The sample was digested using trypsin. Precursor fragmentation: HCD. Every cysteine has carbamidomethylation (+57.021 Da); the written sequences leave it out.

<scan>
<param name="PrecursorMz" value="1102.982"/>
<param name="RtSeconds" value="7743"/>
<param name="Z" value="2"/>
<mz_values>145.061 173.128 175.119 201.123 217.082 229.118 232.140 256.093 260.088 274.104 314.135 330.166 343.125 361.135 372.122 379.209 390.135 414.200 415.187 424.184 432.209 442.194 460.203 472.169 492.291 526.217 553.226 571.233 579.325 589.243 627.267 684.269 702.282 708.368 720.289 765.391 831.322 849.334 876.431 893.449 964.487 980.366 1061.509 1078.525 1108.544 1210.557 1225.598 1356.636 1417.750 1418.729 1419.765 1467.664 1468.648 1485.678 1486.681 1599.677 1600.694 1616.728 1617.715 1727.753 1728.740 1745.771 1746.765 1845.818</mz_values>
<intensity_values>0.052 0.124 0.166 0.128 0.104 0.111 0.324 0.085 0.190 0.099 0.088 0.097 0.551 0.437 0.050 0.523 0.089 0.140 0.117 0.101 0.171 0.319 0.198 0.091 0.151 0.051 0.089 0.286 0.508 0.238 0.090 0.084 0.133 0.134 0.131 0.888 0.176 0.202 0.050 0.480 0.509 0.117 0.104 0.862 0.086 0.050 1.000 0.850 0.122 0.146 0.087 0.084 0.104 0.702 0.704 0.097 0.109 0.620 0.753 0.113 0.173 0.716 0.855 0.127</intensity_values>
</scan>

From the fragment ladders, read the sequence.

The neutral mass is 2203.949 Da for the 2+ precursor at m/z 1102.982.

y ladder from the C-terminus, baseline water + proton = 19.018:
y1 175.119: +156.101 = R
y2 232.140: +57.021 = G
y3 379.209: +147.069 = F
y4 492.291: +113.082 = L/I
y5 579.325: +87.034 = S
y6 708.368: +129.043 = E
y7 765.391: +57.023 = G
y8 893.449: +128.058 = Q
y9 964.487: +71.038 = A
y10 1078.525: +114.038 = N
y11 1225.598: +147.073 = F
y12 1356.636: +131.038 = M
y13 1485.678: +129.042 = E
y14 1616.728: +131.050 = M
y15 1745.771: +129.043 = E
Difference between MH+ and the last y ion: 459.19 = a stretch that the mass alone does not identify

Beginning at a proton (1.007), read the b ions from the N-terminus:
b2 145.061: +144.054 = possibly G + S (order not shown)
b3 260.088: +115.027 = D
b4 361.135: +101.047 = T
b5 460.203: +99.068 = V
b6 589.243: +129.040 = E
b7 720.289: +131.046 = M
b8 849.334: +129.045 = E
b9 980.366: +131.032 = M

That gives [gap 144.054]DTVEMEMFNAQGESLFGR; these steps do not settle the rest. Leu and Ile weigh the same, so both are written L.

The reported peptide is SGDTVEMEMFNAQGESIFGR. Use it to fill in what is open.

144.054 Da is SG, whose residues add up to 144.053.
Total: 2203.951 Da calculated, 2203.949 Da from the precursor.

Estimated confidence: 0.99
Assigned peaks:
- 145.061: b2
- 173.128: int TV-CO
- 175.119: y1
- 201.123: int TV
- 217.082: int DT
- 229.118: int VE
- 232.140: y2
- 256.093: int GDT-H2O
- 260.088: b3
- 274.104: int GDT
- 330.166: int TVE
- 343.125: b4-H2O
- 361.135: b4
- 372.122: int EME-H2O
- 379.209: y3
- 390.135: int EME
- 432.209: a5
- 442.194: b5-H2O
- 460.203: b5
- 492.291: y4
- 571.233: b6-H2O
- 579.325: y5
- 589.243: b6
- 702.282: b7-H2O
- 708.368: y6
- 720.289: b7
- 765.391: y7
- 831.322: b8-H2O
- 849.334: b8
- 876.431: y8-NH3
- 893.449: y8
- 964.487: y9
- 980.366: b9
- 1061.509: y10-NH3
- 1078.525: y10
- 1225.598: y11
- 1356.636: y12
- 1467.664: y13-H2O
- 1468.648: y13-NH3
- 1485.678: y13
- 1486.681: y13 iso1
- 1599.677: y14-NH3
- 1616.728: y14
- 1727.753: y15-H2O
- 1728.740: y15-NH3
- 1745.771: y15
- 1746.765: y15 iso1